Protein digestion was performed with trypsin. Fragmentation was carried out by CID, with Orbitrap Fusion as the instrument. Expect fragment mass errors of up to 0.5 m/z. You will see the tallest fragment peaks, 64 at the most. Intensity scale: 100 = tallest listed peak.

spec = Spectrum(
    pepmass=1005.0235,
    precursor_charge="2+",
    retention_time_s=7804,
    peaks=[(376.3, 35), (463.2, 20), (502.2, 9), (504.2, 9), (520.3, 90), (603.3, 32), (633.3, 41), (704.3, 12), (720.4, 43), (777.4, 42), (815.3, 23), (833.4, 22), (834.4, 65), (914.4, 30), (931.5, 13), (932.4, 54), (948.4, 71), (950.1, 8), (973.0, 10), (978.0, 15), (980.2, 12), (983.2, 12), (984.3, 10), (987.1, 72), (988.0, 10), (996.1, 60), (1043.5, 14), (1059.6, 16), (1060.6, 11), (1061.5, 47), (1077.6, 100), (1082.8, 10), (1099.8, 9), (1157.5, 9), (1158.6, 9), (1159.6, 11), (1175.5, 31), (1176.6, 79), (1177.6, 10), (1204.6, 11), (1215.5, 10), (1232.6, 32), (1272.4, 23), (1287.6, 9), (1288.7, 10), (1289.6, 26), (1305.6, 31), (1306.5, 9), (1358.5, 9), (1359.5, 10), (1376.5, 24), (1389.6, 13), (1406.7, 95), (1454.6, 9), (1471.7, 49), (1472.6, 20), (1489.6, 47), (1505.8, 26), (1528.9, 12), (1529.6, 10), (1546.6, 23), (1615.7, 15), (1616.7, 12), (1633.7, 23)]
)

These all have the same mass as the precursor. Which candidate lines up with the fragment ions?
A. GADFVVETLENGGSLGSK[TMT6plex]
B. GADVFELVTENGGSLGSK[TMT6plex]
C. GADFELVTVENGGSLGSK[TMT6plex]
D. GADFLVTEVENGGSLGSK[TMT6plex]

(D)
Matched fragment ions of the b and y series: 18 for A, 18 for B, 20 for C and 26 for D.

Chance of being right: 0.99
Matched peaks:
1077.6,y9
1406.7,y12
520.3,y3
1176.6,y10
948.4,y8
834.4,y7
996.1,precursor-H2O++
932.4,b9
1471.7,b15-H2O
1061.5,b10
1489.6,b15
720.4,y5
777.4,y6
633.3,y4
376.3,y1
603.3,b6
1232.6,b12
1305.6,y11
1175.5,b11
914.4,b9-H2O
1289.6,b13
1505.8,y13
1376.5,b14
1546.6,b16
1633.7,b17
1272.4,b13-NH3
815.3,b8-H2O
833.4,b8
463.2,y2
1615.7,b17-H2O
1043.5,b10-H2O
931.5,y8-NH3
1389.6,y12-NH3
704.3,b7
1159.6,y10-NH3
1288.7,y11-NH3
1215.5,b12-NH3
1177.6,y10 isotope
1359.5,b14-NH3
1157.5,b11-H2O
1358.5,b14-H2O
504.2,b5
1287.6,y11-H2O
1306.5,y11 isotope
502.2,y3-H2O